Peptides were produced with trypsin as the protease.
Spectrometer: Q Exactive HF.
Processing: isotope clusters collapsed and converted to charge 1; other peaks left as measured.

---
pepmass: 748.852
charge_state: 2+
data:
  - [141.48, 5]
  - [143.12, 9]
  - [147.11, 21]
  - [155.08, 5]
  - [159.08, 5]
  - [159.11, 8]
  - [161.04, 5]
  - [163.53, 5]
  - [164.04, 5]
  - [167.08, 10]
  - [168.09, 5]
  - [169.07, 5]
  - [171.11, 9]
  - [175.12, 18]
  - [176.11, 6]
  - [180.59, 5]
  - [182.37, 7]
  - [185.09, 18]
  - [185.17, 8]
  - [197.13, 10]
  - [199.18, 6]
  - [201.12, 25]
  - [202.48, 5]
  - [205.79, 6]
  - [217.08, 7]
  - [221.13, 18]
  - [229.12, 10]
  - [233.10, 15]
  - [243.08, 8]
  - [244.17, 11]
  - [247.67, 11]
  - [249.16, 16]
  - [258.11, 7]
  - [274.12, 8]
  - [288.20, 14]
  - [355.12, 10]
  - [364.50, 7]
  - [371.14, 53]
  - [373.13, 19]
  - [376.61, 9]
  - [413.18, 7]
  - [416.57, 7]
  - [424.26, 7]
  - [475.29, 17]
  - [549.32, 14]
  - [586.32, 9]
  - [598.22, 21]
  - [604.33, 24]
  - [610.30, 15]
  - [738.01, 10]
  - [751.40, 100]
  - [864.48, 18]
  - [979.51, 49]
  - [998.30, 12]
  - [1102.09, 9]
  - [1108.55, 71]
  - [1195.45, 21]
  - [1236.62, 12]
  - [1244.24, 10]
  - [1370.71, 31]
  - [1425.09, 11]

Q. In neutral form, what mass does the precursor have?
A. 1495.689 Da, obtained as 2 × (m/z − 1.00728).

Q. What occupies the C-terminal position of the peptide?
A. Lysine (K)

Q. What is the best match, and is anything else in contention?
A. EMQEDIFESQLK 0.99

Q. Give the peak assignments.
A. 751.40 y6, 1108.55 y9, 371.14 b3-H2O, 979.51 y8, 201.12 int(DI-CO), 604.33 y5, 147.11 y1, 373.13 int(QED), 864.48 y7, 475.29 y4, 233.10 a2, 1236.62 y10, 229.12 int(DI), 355.12 int(QED-H2O), 586.32 y5-H2O, 243.08 b2-H2O, 258.11 int(QE), 217.08 int(ES)

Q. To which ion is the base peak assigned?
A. The signal at m/z 751.40 is annotated y6: the last 6 residues (FESQLK), charge 1+.

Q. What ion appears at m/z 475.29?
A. For m/z 475.29, the assignment is y4: the last 4 residues (SQLK), charge 1+.